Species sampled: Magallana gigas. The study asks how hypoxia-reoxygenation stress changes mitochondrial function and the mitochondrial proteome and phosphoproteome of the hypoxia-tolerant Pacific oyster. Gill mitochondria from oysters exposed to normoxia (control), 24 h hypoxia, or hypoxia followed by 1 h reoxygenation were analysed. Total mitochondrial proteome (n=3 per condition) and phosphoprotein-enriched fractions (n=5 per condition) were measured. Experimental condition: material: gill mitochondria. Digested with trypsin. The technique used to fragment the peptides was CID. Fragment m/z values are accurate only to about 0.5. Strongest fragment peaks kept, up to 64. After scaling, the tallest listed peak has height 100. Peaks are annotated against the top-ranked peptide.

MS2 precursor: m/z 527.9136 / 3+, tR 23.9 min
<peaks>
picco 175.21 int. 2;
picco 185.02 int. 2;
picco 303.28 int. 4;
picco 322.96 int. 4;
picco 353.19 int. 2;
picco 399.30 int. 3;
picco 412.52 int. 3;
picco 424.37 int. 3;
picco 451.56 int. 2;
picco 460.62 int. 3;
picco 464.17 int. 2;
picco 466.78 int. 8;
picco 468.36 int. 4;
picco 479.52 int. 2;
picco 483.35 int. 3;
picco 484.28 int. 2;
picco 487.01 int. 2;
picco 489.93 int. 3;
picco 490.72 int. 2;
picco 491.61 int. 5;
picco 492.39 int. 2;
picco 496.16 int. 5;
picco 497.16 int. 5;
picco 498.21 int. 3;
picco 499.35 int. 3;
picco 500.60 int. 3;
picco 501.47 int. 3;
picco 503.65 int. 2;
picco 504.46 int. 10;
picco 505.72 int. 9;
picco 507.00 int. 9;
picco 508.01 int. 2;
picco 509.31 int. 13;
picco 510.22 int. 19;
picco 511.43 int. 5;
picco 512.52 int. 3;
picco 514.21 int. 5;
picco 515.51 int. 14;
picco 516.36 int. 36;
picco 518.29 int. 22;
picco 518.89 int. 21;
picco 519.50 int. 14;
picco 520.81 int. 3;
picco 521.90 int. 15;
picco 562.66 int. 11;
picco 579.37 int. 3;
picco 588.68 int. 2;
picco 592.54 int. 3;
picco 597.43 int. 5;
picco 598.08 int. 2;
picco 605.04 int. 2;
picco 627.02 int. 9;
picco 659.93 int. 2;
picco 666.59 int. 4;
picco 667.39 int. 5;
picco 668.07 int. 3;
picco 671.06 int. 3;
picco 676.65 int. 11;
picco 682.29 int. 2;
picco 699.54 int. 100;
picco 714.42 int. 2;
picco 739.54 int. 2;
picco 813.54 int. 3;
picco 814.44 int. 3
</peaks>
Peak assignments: 175.21 -> y1 +R, 303.28 -> y2 +K, 515.51 -> y4 +PD, 468.36 -> y7++ +YQE, 597.43 -> y9++ +EE, 699.54 -> y11++ +GM(+15.99), 466.78 -> y11+++, 504.46 -> y12+++ +L, 518.29 -> b5
Peptide call: ALGM(+15.99)EEYQEPDKR
Match confidence: 99%
Precursor mass error: +3.1 ppm
Matched intensity: 36%
Observed mass: 1580.719 Da